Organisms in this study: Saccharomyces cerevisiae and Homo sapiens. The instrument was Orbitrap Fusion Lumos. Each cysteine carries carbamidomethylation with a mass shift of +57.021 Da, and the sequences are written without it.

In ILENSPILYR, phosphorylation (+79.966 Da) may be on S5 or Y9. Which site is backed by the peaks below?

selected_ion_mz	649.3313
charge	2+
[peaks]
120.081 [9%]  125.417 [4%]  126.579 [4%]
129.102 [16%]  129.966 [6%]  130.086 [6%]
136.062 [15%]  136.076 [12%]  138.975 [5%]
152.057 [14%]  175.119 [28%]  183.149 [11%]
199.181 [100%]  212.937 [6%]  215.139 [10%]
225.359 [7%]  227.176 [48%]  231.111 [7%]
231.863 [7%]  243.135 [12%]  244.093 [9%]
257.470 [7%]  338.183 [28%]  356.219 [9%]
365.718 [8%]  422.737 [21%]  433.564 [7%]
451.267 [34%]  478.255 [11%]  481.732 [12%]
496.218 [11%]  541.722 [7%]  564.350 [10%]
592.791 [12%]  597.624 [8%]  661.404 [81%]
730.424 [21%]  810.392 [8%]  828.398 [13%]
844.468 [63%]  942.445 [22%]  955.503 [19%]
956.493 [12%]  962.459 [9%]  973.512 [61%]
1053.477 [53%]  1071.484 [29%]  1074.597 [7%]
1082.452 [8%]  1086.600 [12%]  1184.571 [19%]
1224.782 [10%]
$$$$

Modification at S5 explains y2 at 338.183, y3 at 451.267 and y5 at 661.404; modification at Y9 does not. The modified site is S5, giving ILENS[Phospho]PILYR.

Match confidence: confident
Marked peaks: 136.076: imm. Y | 175.119: y1 | 199.181: a2 | 215.139: int(LE-28) | 227.176: b2 | 243.135: int(LE) | 244.093: int(EN) | 338.183: y2 | 356.219: b3 | 365.718: y6-98^2 | 422.737: y7-98^2 | 451.267: y3 | 564.350: y4 | 592.791: y9^2 | 661.404: y5 | 730.424: y6-98 | 810.392: y6-18 | 828.398: y6 | 844.468: y7-98 | 942.445: y7 | 973.512: y8-98 | 1053.477: y8-18 | 1071.484: y8 | 1086.600: y9-98 | 1184.571: y9